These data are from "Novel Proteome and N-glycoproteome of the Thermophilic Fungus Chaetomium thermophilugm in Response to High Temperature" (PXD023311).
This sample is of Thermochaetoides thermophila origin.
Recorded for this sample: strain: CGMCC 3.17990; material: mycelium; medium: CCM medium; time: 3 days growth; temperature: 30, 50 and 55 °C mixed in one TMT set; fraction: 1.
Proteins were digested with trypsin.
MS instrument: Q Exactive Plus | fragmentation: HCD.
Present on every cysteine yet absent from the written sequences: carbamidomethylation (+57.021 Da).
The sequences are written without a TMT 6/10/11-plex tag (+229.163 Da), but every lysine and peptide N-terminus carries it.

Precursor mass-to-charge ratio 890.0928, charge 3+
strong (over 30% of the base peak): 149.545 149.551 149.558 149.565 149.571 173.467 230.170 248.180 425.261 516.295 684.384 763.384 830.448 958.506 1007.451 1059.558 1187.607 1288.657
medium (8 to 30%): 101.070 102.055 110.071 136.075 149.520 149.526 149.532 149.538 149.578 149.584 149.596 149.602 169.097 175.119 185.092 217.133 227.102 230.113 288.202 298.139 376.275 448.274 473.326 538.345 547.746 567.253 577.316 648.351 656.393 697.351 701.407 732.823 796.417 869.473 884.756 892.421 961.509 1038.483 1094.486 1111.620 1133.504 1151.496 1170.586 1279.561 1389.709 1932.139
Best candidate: FAEADEDSGQTTQTQEYIHIR
How sure: 0.99
PTMs: only the fixed ones | Molecular formula: C111[13C]4H175N30[15N]O42 | Monoisotopic mass: 2667.2615 Da | Error: -1.9 ppm | Backbone bonds with an ion: 19 of 20 | Species: Chaetomium thermophilum | Termini: one end was not made by the enzyme
Fragment annotation:
Imm-Q: 101.07
Imm-E: 102.06
Imm-H: 110.07
Imm-Y: 136.08
y(1): 175.12
internal QT: 230.11
tag ion: 230.17
y(2): 288.20
y(3): 425.26
b(2): 448.27
y(4): 538.35
b(3): 577.32
b(4): 648.35
y(5)-NH3: 684.38
y(5): 701.41
b(5): 763.38
y(6): 830.45
b(6): 892.42
y(7): 958.51
b(7): 1007.45
y(8): 1059.56
b(8): 1094.49
b(9): 1151.50
y(9)-NH3: 1170.59
y(9): 1187.61
b(10): 1279.56
y(10): 1288.66
y(11): 1389.71